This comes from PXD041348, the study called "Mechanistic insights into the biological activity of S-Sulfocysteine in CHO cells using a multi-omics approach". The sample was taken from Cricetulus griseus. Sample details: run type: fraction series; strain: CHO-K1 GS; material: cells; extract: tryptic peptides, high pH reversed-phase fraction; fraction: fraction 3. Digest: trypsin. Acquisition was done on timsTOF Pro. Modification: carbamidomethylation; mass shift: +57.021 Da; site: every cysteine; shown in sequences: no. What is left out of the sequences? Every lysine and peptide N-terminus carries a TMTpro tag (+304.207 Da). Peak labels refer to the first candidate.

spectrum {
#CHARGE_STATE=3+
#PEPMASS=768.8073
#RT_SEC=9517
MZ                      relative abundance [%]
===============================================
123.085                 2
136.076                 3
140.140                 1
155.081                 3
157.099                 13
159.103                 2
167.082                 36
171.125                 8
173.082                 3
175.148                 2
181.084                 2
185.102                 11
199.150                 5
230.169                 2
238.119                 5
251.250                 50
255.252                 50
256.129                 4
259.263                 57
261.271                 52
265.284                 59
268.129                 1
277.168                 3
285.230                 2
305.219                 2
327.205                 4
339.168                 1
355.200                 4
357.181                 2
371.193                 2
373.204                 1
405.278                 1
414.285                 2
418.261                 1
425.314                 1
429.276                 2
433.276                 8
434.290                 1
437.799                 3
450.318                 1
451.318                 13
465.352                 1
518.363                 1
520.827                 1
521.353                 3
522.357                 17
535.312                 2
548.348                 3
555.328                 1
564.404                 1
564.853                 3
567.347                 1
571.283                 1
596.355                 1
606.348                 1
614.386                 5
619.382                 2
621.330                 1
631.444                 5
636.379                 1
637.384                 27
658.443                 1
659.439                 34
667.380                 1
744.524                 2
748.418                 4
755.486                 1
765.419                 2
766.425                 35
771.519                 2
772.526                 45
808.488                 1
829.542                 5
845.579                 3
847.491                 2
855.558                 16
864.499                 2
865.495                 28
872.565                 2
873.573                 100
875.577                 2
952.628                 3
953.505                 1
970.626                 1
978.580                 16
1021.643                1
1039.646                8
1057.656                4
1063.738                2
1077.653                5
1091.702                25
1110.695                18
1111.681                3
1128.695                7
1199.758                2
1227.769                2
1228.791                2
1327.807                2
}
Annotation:
  451.318 y1
  522.357 y2
  637.384 y3
  766.425 y4
  865.495 y5
  978.580 y6
  1077.653 y7
  433.276 b1
  659.439 b3
  772.526 b4
  873.573 b5
  970.626 b6
  1057.656 b7
  1128.695 b8
  1227.769 b9
  434.290 y1-NH3
  748.418 y4-H2O
  847.491 y5-H2O
  855.558 b5-H2O
  1039.646 b7-H2O
  405.278 a1
  518.363 a2
  631.444 a3
  845.579 a5
  238.119 internal PSA-H2O
  256.129 internal PSA
  355.200 internal PSAV
  567.347 internal PSAVVI
Possible peptides: {"QLLLTPSAVVIVEDAK": "confident"}
Chemical formula: C93[13C]14H184N20[15N]4O30; Calculated mass: 2303.3961 Da; Intensity explained: 44%; Organism: Cricetulus griseus; Neutral mass: 2303.400 Da